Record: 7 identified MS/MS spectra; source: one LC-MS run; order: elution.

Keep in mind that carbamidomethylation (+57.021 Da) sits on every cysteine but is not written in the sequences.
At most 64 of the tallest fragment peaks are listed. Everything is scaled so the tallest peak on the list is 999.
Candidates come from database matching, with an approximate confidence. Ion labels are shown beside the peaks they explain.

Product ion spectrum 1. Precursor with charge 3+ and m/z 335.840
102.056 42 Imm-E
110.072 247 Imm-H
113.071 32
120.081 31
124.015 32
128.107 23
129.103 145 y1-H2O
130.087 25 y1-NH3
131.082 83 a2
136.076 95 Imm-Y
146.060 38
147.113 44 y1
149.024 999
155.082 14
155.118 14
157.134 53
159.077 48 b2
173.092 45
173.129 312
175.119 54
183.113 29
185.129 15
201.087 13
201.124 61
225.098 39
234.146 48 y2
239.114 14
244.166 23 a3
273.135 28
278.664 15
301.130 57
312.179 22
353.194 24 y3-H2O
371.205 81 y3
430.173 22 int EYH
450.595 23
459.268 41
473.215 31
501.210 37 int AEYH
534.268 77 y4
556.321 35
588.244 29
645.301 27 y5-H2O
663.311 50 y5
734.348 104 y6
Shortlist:
#1 ASLAEYHSK 0.99
Mods: none
Bonds covered: 7 of 8
Source protein: Apolipoprotein A-I (APOA1, A0A9L0RR06)
Organism: Equus caballus

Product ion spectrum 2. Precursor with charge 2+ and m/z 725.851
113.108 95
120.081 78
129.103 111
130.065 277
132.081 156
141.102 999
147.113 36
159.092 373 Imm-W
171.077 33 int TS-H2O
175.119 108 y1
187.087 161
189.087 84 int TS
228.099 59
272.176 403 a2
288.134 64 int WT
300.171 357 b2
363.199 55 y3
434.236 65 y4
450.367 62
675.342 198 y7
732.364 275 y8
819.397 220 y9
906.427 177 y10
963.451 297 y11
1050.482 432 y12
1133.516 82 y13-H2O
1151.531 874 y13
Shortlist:
#1 IWTSGSSGPGSASTR 0.99
Mods: none
Bonds covered: 10 of 14

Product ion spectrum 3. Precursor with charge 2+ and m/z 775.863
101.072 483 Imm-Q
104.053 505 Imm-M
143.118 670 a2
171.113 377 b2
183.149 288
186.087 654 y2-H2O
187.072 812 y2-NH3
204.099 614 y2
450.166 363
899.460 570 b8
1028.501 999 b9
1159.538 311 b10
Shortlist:
#1 AVSDRELQEMSTQG 0.90
Mods: none
Bonds covered: 5 of 13
Source protein: Clusterin (CLU, Q29482)
Organism: Equus caballus

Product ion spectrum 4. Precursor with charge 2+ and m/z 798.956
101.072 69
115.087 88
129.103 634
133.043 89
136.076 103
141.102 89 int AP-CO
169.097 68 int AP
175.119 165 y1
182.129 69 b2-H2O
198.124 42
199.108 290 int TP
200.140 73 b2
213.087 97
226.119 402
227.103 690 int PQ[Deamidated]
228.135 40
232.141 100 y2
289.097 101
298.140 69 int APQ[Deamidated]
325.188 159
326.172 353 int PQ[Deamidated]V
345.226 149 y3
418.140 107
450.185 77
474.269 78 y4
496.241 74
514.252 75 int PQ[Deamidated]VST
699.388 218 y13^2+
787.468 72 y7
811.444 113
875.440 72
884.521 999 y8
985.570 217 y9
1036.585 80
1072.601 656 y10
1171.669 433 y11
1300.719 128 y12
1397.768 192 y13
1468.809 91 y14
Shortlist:
#1 KAPQ[Deamidated]VSTPTLVEIGR 0.99
Mods: deamidation on Q4
Bonds covered: 12 of 14
Source protein: Albumin (ALB, P35747)
Organism: Equus caballus

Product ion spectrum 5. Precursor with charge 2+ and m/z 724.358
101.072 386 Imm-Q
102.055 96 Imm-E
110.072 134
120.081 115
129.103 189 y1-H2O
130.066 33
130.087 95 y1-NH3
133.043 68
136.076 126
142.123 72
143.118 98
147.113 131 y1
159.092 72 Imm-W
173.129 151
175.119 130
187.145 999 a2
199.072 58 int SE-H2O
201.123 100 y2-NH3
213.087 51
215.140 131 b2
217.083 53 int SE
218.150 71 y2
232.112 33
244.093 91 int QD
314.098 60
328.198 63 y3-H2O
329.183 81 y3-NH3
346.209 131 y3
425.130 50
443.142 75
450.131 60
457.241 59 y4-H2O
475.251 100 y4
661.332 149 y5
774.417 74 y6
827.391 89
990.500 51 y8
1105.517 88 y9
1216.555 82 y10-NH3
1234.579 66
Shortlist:
#1 TIQDSEIWQ[Deamidated]QAK 0.99
Mods: deamidation on Q9
Bonds covered: 9 of 11

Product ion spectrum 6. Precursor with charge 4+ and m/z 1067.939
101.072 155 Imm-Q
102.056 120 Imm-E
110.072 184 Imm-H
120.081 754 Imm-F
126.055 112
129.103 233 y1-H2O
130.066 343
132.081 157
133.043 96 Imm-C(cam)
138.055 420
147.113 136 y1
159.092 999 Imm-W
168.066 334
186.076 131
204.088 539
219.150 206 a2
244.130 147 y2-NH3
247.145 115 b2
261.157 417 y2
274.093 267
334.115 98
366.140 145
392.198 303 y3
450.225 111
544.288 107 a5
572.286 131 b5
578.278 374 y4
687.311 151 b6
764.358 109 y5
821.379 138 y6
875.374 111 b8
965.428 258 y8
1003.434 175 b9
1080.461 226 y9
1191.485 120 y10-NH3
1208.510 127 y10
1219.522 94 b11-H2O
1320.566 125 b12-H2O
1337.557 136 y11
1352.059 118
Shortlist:
#1 VFTSHN[Deamidated]GMQFSTWDNDNDRFEGNCAEQDGSGWWMNK 0.85
#2 none of these 0.15
Mods: deamidation on N6
Bonds covered: 15 of 35
Source protein: Fibrinogen gamma chain (FGG, F6W2Y1)
Organism: Equus caballus

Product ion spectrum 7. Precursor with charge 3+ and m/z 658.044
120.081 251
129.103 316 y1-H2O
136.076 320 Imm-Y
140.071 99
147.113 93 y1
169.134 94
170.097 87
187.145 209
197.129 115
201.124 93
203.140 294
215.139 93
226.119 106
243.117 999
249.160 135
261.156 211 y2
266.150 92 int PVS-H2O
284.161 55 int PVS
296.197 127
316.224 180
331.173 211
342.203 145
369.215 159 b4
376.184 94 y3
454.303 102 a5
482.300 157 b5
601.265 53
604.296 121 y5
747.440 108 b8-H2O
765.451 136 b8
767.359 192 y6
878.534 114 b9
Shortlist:
#1 LPTGLPVSLLTLYLDN[Deamidated]NK 0.90
#2 LPTGLPVSLLTLYLDNN[Deamidated]K 0.05
The peaks do not settle the modification site.
Mods: deamidation on N16
Bonds covered: 9 of 17
Source protein: Lumican (LUM, A0A9L0T021)
Organism: Equus caballus

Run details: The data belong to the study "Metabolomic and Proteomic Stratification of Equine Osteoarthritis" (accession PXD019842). Sample organism: Equus caballus. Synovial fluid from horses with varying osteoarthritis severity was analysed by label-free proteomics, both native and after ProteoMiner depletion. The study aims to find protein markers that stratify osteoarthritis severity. Recorded for this sample: material: synovial fluid; extract: ProteoMiner depleted. Proteins were digested with trypsin. Run on Q Exactive.